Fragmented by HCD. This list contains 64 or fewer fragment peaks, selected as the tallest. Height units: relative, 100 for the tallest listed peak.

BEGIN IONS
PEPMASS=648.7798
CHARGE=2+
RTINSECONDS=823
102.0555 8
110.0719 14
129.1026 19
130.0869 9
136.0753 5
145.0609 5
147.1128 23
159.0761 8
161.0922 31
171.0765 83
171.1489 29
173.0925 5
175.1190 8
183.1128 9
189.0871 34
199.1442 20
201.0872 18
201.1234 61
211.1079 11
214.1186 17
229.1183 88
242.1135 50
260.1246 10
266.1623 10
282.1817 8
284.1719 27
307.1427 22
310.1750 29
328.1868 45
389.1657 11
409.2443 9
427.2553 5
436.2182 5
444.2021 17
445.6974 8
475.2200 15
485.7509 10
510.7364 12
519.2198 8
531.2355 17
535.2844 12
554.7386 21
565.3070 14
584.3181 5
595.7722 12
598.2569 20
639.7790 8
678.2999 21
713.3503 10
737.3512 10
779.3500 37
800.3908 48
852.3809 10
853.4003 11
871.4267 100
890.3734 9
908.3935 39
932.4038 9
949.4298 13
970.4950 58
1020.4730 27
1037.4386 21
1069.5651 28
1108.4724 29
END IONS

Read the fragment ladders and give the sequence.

Given a precursor m/z of 648.7798 and a charge of 2+, the neutral mass equals 1295.545 Da.

Reading from the C-terminal end, the y series starts at water plus a proton (19.018):
y1 147.1128: +128.0950 = K
y2 307.1427: +160.0299 = C(+57.02)
y3 444.2021: +137.0594 = H
y4 531.2355: +87.0334 = S
y5 678.2999: +147.0644 = F
y6 779.3500: +101.0501 = T
y7 908.3935: +129.0435 = E
y8 1037.4386: +129.0451 = E
y9 1108.4724: +71.0338 = A
Interval from the last y ion to the full peptide (MH+): 188.08 = possibly G + M, or S + T (order not shown)

Stepping through the b ions from the N-terminus, beginning from a proton (1.007):
b2 189.0871: +188.0798 = possibly G + M, or S + T (order not shown)
b3 260.1246: +71.0375 = A
b4 389.1657: +129.0411 = E

Partial sequence: [188.0798]AEETFSHC[+57.0215]K.

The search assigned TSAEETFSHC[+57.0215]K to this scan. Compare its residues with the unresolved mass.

TS accounts for the 188.0798 gap (calc. 188.080).
Calculated mass 1295.545 Da; observed 1295.545 Da.

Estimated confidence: confident, 99%
Peaks accounted for:
  171.0765 b2-H2O
  242.1135 b3-H2O
  908.3935 y7
  779.3500 y6
  189.0871 b2
  161.0922 a2
  1108.4724 y9
  147.1128 y1
  307.1427 y2
  554.7386 y9++
  678.2999 y5
  1037.4386 y8
  598.2569 y10++
  129.1026 y1-H2O
  531.2355 y4
  444.2021 y3
  110.0719 immonium H
  389.1657 b4
  260.1246 b3
  130.0869 y1-NH3
  890.3734 y7-H2O
  639.7790 parent-H2O++
  445.6974 y7-H2O++
  102.0555 immonium E
  519.2198 y8++
Looks chimeric with: EVVVASENSVHK [z=2] - b2 229.1183, y2 284.1719, b3 328.1868, b4 427.2553, y5 584.3181, y7 800.3908, y8 871.4267, y9 970.4950, y10 1069.5651